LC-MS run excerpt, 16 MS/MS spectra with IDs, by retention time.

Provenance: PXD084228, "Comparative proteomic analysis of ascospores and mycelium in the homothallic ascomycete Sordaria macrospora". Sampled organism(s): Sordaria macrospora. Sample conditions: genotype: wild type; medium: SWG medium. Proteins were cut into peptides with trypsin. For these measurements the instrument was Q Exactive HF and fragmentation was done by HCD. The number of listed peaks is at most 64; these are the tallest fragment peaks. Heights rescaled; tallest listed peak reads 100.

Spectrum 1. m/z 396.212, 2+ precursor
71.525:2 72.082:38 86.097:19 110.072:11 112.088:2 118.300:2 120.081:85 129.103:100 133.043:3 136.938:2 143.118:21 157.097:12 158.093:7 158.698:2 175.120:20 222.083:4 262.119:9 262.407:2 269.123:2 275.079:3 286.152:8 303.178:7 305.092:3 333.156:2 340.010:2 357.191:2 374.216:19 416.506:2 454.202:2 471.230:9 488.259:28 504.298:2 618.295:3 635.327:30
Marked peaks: 175.12 = y1+, 303.18 = y2+, 374.22 = y3+, 488.26 = y4+, 635.33 = y5+, 157.10 = b2+, 158.09 = y1-NH3+, 357.19 = y3-NH3+, 618.30 = y5-NH3+, 286.15 = b3-H2O+, 471.23 = b5-H2O+, 129.10 = a2+, 262.12 = int. FN, 333.16 = int. FNA, 72.08 = imm(V), 112.09 = imm(R-NH3), 120.08 = imm(F)
Suggested sequence: GVFNAQR, confident
Modifications: none | Cleavages seen: 5 of 6 | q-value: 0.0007 | Organism: Sordaria macrospora

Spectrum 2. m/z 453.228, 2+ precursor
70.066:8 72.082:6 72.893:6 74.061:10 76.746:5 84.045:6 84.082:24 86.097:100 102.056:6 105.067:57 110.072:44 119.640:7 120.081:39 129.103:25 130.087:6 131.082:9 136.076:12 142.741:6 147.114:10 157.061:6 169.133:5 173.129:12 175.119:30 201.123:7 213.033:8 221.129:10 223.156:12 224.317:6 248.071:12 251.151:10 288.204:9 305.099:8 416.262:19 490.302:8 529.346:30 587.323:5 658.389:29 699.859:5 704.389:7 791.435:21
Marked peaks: 175.12 = y1+, 288.20 = y2+, 416.26 = y3+, 529.35 = y4+, 658.39 = y5+, 248.07 = b2+, 84.05 = imm(E-H2O), 86.10 = imm(L/I), 102.06 = imm(E)
Suggested sequence: SC(+57.02)EIQLR, probable
Modifications: carbamidomethylation on C2 | Cleavages seen: 5 of 6 | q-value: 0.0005 | Organism: Sordaria macrospora

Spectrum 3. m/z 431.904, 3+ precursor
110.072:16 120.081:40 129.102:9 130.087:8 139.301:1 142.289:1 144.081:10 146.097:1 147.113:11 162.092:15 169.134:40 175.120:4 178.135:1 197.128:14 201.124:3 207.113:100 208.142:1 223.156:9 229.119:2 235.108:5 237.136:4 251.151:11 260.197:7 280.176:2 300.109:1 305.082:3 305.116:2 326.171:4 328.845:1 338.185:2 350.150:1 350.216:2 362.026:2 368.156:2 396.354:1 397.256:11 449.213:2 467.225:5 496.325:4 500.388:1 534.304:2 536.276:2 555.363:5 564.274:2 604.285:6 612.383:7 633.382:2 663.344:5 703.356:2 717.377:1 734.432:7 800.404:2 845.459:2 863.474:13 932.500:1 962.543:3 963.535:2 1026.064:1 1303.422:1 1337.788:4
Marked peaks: 147.11 = y1+, 260.20 = y2+, 397.26 = y3+, 496.33 = y4+, 633.38 = y5+, 734.43 = y6+, 863.47 = y7+, 962.54 = y8+, 235.11 = b2+, 129.10 = y1-H2O+, 130.09 = y1-NH3+, 845.46 = y7-H2O+, 207.11 = a2+, 169.13 = int. PV-CO, 197.13 = int. PV, 201.12 = int. VE-CO, 223.16 = int. HI-CO, 229.12 = int. VE, 237.14 = int. HV, 251.15 = int. HI, 326.17 = int. PVE, 338.19 = int. THV, 368.16 = int. ETH, 467.23 = int. VETH, 663.34 = int. PVETHV, 110.07 = imm(H), 120.08 = imm(F)
Suggested sequence: SFPVETHVHIK, confident
Modifications: none | Cleavages seen: 9 of 10 | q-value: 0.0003 | Organism: Sordaria macrospora

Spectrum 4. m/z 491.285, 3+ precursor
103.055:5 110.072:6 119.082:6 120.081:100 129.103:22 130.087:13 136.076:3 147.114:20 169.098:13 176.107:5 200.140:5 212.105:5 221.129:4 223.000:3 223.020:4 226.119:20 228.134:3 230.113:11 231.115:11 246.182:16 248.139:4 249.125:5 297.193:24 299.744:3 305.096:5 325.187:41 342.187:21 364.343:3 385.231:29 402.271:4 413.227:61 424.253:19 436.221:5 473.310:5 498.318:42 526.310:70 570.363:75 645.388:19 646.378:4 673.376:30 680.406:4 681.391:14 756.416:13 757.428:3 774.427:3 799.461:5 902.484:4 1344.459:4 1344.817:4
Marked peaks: 147.11 = y1+, 246.18 = y2+, 402.27 = y4+, 473.31 = y5+, 570.36 = y6+, 799.46 = y8+, 342.19 = b3+, 413.23 = b4+, 526.31 = b5+, 673.38 = b6+, 774.43 = b7+, 902.48 = b8+, 129.10 = y1-H2O+, 130.09 = y1-NH3+, 681.39 = y7-NH3+, 756.42 = b7-H2O+, 385.23 = a4+, 498.32 = a5+, 645.39 = a6+, 169.10 = int. PA, 221.13 = int. FT-CO, 226.12 = int. QP, 228.13 = int. AGV, 230.11 = int. TQ, 231.12 = int. FT-H2O, 249.13 = int. FT, 325.19 = int. PAGV, 424.25 = int. PAGVV, 120.08 = imm(F)
Suggested sequence: RGQAIFTQPAGVVK, confident
Modifications: none | Cleavages seen: 10 of 13 | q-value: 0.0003 | Organism: Sordaria macrospora

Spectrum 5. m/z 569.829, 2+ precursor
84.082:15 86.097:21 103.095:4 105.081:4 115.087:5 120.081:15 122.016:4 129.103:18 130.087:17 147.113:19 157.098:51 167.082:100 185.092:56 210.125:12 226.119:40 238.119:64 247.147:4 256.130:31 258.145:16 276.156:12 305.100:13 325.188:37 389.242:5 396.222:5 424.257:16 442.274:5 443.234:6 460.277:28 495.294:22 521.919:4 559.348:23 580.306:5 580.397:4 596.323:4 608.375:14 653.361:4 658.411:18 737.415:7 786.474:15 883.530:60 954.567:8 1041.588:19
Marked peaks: 147.11 = y1+, 276.16 = y2+, 389.24 = y3+, 460.28 = y4+, 559.35 = y5+, 658.41 = y6+, 786.47 = y7+, 883.53 = y8+, 442.27 = y8++, 954.57 = y9+, 1041.59 = y10+, 185.09 = b2+, 256.13 = b3+, 580.31 = b6+, 129.10 = y1-H2O+, 130.09 = y1-NH3+, 258.15 = y2-H2O+, 167.08 = b2-H2O+, 238.12 = b3-H2O+, 157.10 = a2+, 226.12 = int. PQ, 325.19 = int. PQV, 396.22 = int. APQV, 424.26 = int. PQVV, 495.29 = int. PQVVA, 608.38 = int. PQVVAL, 84.08 = imm(K-NH3), 86.10 = imm(L/I)
Suggested sequence: PSAPQVVALEK, confident
Modifications: none | Cleavages seen: 10 of 10 | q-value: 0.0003 | Organism: Sordaria macrospora

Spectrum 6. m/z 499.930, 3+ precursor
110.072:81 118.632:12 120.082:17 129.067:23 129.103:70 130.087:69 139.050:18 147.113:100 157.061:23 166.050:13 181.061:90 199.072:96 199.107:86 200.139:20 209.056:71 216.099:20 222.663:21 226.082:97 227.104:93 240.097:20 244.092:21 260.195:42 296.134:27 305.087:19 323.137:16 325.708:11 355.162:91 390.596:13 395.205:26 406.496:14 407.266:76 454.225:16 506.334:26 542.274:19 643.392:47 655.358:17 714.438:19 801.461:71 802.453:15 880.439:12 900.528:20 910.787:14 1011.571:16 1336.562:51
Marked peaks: 147.11 = y1+, 260.20 = y2+, 407.27 = y3+, 506.33 = y4+, 643.39 = y5+, 714.44 = y6+, 801.46 = y7+, 900.53 = y8+, 244.09 = b2+, 129.10 = y1-H2O+, 130.09 = y1-NH3+, 1011.57 = y9-NH3+, 226.08 = b2-H2O+, 323.14 = b3-H2O+, 216.10 = a2+, 199.11 = int. PE-CO, 227.10 = int. PE, 296.13 = int. SAH, 355.16 = int. PEQ, 395.21 = int. VSAH, 110.07 = imm(H), 120.08 = imm(F)
Suggested sequence: ENPEQVSAHVFLK, confident
Modifications: none | Cleavages seen: 9 of 12 | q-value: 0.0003 | Organism: Sordaria macrospora

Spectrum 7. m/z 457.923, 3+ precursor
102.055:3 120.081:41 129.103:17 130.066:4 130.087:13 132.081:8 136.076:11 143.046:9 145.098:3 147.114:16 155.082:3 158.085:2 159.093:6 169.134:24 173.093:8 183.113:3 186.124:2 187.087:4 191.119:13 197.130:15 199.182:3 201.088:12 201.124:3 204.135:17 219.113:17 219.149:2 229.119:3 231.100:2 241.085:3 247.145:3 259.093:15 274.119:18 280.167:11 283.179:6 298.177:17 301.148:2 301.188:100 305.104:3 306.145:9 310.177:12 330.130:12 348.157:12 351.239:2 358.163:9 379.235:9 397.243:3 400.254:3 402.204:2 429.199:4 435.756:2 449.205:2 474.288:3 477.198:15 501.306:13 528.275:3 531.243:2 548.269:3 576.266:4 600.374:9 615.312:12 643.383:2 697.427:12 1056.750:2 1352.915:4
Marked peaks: 147.11 = y1+, 204.14 = y2+, 301.19 = y3+, 400.25 = y4+, 501.31 = y5+, 600.37 = y6+, 697.43 = y7+, 219.11 = b2+, 348.16 = b3+, 477.20 = b4+, 576.27 = b5+, 129.10 = y1-H2O+, 130.09 = y1-NH3+, 186.12 = y2-H2O+, 283.18 = y3-H2O+, 191.12 = a2+, 449.21 = a4+, 548.27 = a5+, 155.08 = int. PG, 169.13 = int. VP-CO, 173.09 = int. AE-CO, 183.11 = int. VT-H2O, 197.13 = int. VP, 201.09 = int. AE, 201.12 = int. VT, 229.12 = int. EV, 231.10 = int. EE-CO, 259.09 = int. EE, 280.17 = int. PVT-H2O, 298.18 = int. PVT, 330.13 = int. AEE, 358.16 = int. EEV, 397.24 = int. VPVT, 429.20 = int. AEEV, 102.06 = imm(E), 120.08 = imm(F)
Suggested sequence: FAEEVVPVTVPGK, confident
Modifications: none | Cleavages seen: 11 of 12 | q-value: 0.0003 | Organism: Sordaria macrospora

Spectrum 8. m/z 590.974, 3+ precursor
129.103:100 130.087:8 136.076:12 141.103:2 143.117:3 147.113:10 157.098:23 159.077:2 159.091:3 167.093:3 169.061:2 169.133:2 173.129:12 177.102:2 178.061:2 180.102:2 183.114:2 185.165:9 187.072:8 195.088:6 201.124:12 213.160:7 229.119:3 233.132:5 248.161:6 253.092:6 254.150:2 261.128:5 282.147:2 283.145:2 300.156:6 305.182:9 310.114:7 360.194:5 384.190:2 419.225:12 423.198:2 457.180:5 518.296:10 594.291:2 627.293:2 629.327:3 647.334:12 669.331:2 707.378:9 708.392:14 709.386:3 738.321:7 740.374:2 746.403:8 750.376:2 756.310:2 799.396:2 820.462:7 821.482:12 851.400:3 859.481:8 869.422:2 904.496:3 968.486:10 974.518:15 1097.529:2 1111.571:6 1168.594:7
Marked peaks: 147.11 = y1+, 248.16 = y2+, 305.18 = y3+, 419.23 = y4+, 518.30 = y5+, 647.33 = y6+, 746.40 = y7+, 859.48 = y8+, 974.52 = y9+, 1111.57 = y10+, 1168.59 = y11+, 157.10 = b2+, 130.09 = y1-NH3+, 629.33 = y6-H2O+, 799.40 = y15-NH3++, 129.10 = a2+, 159.08 = int. GT, 167.09 = int. GH-CO, 169.06 = int. EG-H2O, 185.17 = int. LV-CO, 187.07 = int. EG, 195.09 = int. GH, 201.12 = int. VE-CO, 213.16 = int. LV, 229.12 = int. VE, 253.09 = int. HD, 282.15 = int. EGL-H2O, 300.16 = int. EGL, 310.11 = int. GHD, 423.20 = int. GHDL, 457.18 = int. FGHD
Suggested sequence: GVEGLFGHDLVEVNGTK, confident
Modifications: none | Cleavages seen: 12 of 16 | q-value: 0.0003 | Organism: Sordaria macrospora

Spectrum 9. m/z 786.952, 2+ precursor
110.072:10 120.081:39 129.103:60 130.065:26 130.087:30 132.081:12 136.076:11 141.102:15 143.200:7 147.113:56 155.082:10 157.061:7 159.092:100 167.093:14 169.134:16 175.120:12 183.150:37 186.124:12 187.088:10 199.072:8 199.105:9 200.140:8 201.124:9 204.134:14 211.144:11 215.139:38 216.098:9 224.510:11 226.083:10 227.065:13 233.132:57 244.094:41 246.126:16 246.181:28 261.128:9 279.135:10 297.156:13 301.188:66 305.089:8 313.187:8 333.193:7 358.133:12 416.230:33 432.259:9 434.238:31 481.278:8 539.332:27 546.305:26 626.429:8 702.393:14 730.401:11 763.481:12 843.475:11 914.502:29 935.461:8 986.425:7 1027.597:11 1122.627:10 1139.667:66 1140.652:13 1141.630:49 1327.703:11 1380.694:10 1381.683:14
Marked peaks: 147.11 = y1+, 246.18 = y2+, 432.26 = y3+, 546.31 = y4+, 1139.67 = y10+, 186.12 = b2+, 333.19 = b3+, 434.24 = b4+, 730.40 = b7+, 843.48 = b8+, 914.50 = b9+, 1027.60 = b10+, 1141.63 = b11+, 1327.70 = b12+, 129.10 = y1-H2O+, 130.09 = y1-NH3+, 1122.63 = y10-NH3+, 416.23 = b4-H2O+, 702.39 = a7+, 297.16 = int. PAQ, 313.19 = int. AQL, 481.28 = int. PAQLA, 120.08 = imm(F), 159.09 = imm(W)
Suggested sequence: KGFTPAQLAINWVK, confident
Modifications: none | Cleavages seen: 10 of 13 | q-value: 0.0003 | Organism: Sordaria macrospora

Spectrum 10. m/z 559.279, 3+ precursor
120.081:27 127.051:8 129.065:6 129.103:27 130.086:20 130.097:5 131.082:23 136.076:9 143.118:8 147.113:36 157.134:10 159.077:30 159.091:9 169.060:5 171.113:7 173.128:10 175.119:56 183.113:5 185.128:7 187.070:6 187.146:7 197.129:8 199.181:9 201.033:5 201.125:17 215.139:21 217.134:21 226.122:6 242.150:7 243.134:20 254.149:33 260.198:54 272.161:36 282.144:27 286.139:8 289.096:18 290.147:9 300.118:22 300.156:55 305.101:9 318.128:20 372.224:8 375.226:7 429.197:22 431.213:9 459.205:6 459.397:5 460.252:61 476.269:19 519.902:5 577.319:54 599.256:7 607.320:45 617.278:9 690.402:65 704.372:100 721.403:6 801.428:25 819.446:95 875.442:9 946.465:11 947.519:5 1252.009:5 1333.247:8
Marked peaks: 175.12 = y1+, 290.15 = y2+, 460.25 = y4+, 607.32 = y5+, 704.37 = y6+, 875.44 = y8+, 946.47 = y9+, 159.08 = b2+, 272.16 = b3+, 617.28 = b7+, 254.15 = b3-H2O+, 599.26 = b7-H2O+, 131.08 = a2+, 242.15 = int. ALG, 286.14 = int. GID, 289.10 = int. C(+57.02)GA, 120.08 = imm(F)
Suggested sequence: SALGC(+57.02)GALAGNPFGIDR, confident
Modifications: carbamidomethylation on C5 | Cleavages seen: 10 of 16 | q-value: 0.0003 | Organism: Sordaria macrospora

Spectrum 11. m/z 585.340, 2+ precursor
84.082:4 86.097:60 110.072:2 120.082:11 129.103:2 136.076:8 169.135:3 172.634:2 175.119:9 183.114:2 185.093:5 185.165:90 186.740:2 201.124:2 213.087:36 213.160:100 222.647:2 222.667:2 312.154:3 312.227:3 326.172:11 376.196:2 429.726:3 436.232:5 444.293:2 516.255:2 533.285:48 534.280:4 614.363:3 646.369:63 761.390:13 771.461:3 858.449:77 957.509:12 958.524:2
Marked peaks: 175.12 = y1+, 436.23 = y4+, 533.29 = y5+, 646.37 = y6+, 761.39 = y7+, 858.45 = y8+, 429.73 = y8++, 957.51 = y9+, 213.16 = b2+, 312.23 = b3+, 516.26 = y5-NH3+, 185.17 = a2+, 185.09 = int. PD-CO, 213.09 = int. PD, 312.15 = int. VPD, 326.17 = int. PDL, 86.10 = imm(L/I), 120.08 = imm(F)
Suggested sequence: VIVPDLPGFGR, confident
Modifications: none | Cleavages seen: 7 of 10 | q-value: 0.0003 | Organism: Sordaria macrospora

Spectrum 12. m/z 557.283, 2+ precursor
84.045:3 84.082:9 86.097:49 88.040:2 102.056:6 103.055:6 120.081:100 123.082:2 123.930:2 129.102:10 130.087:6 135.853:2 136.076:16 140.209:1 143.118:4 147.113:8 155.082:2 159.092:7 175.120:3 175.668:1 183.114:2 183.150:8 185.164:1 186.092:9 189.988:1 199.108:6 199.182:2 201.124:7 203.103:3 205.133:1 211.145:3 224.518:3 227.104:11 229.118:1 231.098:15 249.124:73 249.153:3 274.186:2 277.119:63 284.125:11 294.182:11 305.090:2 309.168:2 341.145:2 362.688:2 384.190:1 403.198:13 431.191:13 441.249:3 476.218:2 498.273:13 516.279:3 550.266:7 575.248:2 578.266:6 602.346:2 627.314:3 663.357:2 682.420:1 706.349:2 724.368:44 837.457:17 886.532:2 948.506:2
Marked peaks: 147.11 = y1+, 294.18 = y2+, 441.25 = y3+, 498.27 = y4+, 627.31 = y5+, 724.37 = y6+, 362.69 = y6++, 837.46 = y7+, 277.12 = b2+, 129.10 = y1-H2O+, 130.09 = y1-NH3+, 249.12 = a2+, 183.15 = int. LP-CO, 199.11 = int. PE-CO, 211.15 = int. LP, 227.10 = int. PE, 284.13 = int. PEG, 431.19 = int. PEGF, 578.27 = int. PEGFF, 84.05 = imm(E-H2O), 84.08 = imm(K-NH3), 86.10 = imm(L/I), 102.06 = imm(E), 120.08 = imm(F)
Suggested sequence: FELPEGFFK, confident
Modifications: none | Cleavages seen: 7 of 8 | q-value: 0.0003 | Organism: Sordaria macrospora

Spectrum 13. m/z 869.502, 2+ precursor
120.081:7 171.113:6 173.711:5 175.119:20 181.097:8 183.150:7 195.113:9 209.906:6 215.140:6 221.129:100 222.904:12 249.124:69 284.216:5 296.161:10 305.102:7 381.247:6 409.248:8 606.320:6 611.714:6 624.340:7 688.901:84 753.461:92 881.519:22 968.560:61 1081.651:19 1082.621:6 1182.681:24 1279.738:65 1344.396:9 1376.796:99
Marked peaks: 175.12 = y1+, 753.46 = y7+, 881.52 = y8+, 968.56 = y9+, 1081.65 = y10+, 1182.68 = y11+, 1279.74 = y12+, 1376.80 = y13+, 688.90 = y13++, 249.12 = b2+, 221.13 = a2+, 195.11 = int. PP, 215.14 = int. TL, 296.16 = int. PPT, 409.25 = int. LPPT, 624.34 = int. PPTLSQ, 120.08 = imm(F)
Suggested sequence: TFLPPTLSQPSPALLR, confident
Modifications: none | Cleavages seen: 9 of 15 | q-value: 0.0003 | Organism: Sordaria macrospora

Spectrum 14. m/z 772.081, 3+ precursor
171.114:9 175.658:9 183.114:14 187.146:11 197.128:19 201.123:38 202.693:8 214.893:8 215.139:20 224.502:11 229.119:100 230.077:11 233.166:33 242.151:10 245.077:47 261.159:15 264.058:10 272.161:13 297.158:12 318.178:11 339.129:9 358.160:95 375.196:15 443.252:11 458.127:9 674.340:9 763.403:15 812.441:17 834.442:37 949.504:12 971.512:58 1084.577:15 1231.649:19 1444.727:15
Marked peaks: 261.16 = y2+, 318.18 = y3+, 375.20 = y4+, 763.40 = y8+, 834.44 = y9+, 971.51 = y10+, 1084.58 = y11+, 1231.65 = y12+, 229.12 = b2+, 358.16 = b3+, 201.12 = a2+, 171.11 = int. GI, 197.13 = int. IT-H2O, 215.14 = int. IT, 245.08 = int. DE, 272.16 = int. ITG
Suggested sequence: LDEITGIQGGVFIHAAGFIGGNK, probable
Modifications: none | Cleavages seen: 10 of 22 | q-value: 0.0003 | Organism: Sordaria macrospora

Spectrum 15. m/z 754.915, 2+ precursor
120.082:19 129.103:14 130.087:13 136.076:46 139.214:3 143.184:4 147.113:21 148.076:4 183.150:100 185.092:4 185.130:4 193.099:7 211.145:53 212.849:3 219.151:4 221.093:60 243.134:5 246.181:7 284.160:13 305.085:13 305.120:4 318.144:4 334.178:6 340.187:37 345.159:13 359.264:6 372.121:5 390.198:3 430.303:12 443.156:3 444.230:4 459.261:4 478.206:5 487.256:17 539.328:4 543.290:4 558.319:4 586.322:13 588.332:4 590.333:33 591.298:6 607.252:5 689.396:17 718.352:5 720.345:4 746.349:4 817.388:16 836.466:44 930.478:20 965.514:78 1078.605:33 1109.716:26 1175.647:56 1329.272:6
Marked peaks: 147.11 = y1+, 246.18 = y2+, 359.26 = y3+, 430.30 = y4+, 590.33 = y5+, 689.40 = y6+, 836.47 = y7+, 965.51 = y8+, 1078.61 = y9+, 1175.65 = y10+, 588.33 = y10++, 221.09 = b2+, 334.18 = b3+, 129.10 = y1-H2O+, 130.09 = y1-NH3+, 193.10 = a2+, 183.15 = int. LP-CO, 185.13 = int. AL, 211.15 = int. LP, 243.13 = int. LE, 340.19 = int. PLE, 345.16 = int. C(+57.02)AL, 444.23 = int. VC(+57.02)AL, 487.26 = int. PLEF, 586.32 = int. PLEFV, 120.08 = imm(F), 136.08 = imm(Y)
Suggested sequence: YGLPLEFVC(+57.02)ALVK, confident
Modifications: carbamidomethylation on C9 | Cleavages seen: 11 of 12 | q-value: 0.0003 | Organism: Sordaria macrospora

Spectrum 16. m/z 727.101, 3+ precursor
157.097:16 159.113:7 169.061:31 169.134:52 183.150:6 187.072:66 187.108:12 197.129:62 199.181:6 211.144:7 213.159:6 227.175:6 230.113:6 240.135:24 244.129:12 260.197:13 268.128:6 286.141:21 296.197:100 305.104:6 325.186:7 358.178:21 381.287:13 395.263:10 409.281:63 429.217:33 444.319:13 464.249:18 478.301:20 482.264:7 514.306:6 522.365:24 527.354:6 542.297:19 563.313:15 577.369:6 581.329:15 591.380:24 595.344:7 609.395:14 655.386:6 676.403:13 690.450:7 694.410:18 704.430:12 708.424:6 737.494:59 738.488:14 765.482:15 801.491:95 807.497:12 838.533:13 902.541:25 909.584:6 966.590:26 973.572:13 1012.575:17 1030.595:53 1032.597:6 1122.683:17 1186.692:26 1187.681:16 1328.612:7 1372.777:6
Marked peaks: 260.20 = y2+, 444.32 = y4+, 704.43 = y6+, 801.49 = y7+, 902.54 = y8+, 973.57 = y9+, 1030.60 = y10+, 1186.69 = y12+, 1372.78 = y14+, 187.07 = b2+, 286.14 = b3+, 482.26 = b5+, 581.33 = b6+, 694.41 = b7+, 807.50 = b8+, 527.35 = y5-CH4SO+, 737.49 = y7-CH4SO+, 909.58 = y9-CH4SO+, 1012.58 = y10-H2O+, 1122.68 = y12-CH4SO+, 169.06 = b2-H2O+, 268.13 = b3-H2O+, 464.25 = b5-H2O+, 563.31 = b6-H2O+, 676.40 = b7-H2O+, 1032.60 = b11-H2O+, 230.11 = int. GAT, 244.13 = int. SVG, 296.20 = int. VPV, 358.18 = int. PLM(+15.99), 395.26 = int. VPVV, 409.28 = int. PVVL, 429.22 = int. PLM(+15.99)A, 522.37 = int. PVVLI, 542.30 = int. PLM(+15.99)AI, 609.40 = int. PVVLIS, 655.39 = int. PLM(+15.99)AIL
Suggested sequence: EGVPVVLISVGVGATPLM(+15.99)AILK, confident
Modifications: oxidation on M18 | Cleavages seen: 14 of 21 | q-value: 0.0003 | Organism: Sordaria macrospora